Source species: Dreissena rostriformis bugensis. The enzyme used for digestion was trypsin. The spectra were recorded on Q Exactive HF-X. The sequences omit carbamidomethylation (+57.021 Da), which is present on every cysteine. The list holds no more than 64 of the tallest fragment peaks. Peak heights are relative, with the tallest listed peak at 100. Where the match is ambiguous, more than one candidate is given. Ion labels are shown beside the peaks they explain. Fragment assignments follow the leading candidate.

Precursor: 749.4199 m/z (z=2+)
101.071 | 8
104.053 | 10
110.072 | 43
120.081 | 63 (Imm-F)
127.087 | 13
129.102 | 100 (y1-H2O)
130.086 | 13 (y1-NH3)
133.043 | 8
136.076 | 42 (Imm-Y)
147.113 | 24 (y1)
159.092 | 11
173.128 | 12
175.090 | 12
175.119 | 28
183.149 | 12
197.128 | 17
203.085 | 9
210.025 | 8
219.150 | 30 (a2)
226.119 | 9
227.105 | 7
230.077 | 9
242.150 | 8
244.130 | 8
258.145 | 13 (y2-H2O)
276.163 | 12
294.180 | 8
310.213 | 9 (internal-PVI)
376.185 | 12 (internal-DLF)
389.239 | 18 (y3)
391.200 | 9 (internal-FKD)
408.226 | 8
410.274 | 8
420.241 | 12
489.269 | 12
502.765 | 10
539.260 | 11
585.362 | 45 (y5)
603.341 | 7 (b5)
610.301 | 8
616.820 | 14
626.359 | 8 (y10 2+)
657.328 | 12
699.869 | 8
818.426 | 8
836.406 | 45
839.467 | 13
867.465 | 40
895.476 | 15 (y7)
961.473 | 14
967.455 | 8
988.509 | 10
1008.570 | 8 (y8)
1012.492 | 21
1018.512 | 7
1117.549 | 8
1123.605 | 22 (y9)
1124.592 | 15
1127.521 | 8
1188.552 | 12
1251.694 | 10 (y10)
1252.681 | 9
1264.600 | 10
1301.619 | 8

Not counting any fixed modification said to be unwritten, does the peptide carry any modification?
No reportable modification.

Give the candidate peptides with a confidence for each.
VFKDLFYPVIEK
Assignment confidence: very strong
Probably co-isolated: LTGDRNPLHIDPSFAAMGGFK, charge 3, m/z 748.71; its peaks: 294.180 = y2 | 408.226 = y4 | 539.260 = y5 | 610.301 = y6 | 657.328 = b6 | 867.465 = b8 | 1012.492 = y10 | 1127.521 = y11